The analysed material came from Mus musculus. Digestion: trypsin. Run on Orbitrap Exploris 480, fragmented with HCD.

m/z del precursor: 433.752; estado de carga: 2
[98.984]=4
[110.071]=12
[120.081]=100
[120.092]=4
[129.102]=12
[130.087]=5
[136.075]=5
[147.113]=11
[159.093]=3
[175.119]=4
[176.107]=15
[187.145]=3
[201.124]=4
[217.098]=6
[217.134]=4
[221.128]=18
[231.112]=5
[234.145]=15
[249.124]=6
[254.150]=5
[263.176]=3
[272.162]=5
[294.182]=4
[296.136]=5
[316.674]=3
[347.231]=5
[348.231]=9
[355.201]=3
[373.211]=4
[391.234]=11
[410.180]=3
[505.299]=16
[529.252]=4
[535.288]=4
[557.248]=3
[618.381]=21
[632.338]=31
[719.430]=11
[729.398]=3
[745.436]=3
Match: FTISAISK
ID confidence: very strong
Mods: none
Share of listed intensity explained: 62%
Bond coverage: 6 of 7
From protein: Fc receptor-like S, scavenger receptor (Fcrl2, Q91YK7)
Neutral mass: 865.489 Da
Fragment assignments:
[98.984]=4 = unassigned
[110.071]=12 = unassigned
[120.081]=100 = imm F
[120.092]=4 = unassigned
[129.102]=12 = y1-H2O
[130.087]=5 = y1-NH3
[136.075]=5 = unassigned
[147.113]=11 = y1
[159.093]=3 = unassigned
[175.119]=4 = unassigned
[176.107]=15 = unassigned
[187.145]=3 = unassigned
[201.124]=4 = y4-NH3++
[217.098]=6 = unassigned
[217.134]=4 = unassigned
[221.128]=18 = a2
[231.112]=5 = b2-H2O
[234.145]=15 = y2
[249.124]=6 = b2
[254.150]=5 = int. ISA-H2O
[263.176]=3 = unassigned
[272.162]=5 = int. ISA
[294.182]=4 = unassigned
[296.136]=5 = unassigned
[316.674]=3 = unassigned
[347.231]=5 = y3
[348.231]=9 = unassigned
[355.201]=3 = unassigned
[373.211]=4 = int. TISA
[391.234]=11 = unassigned
[410.180]=3 = unassigned
[505.299]=16 = y5
[529.252]=4 = unassigned
[535.288]=4 = unassigned
[557.248]=3 = unassigned
[618.381]=21 = y6
[632.338]=31 = unassigned
[719.430]=11 = y7
[729.398]=3 = unassigned
[745.436]=3 = unassigned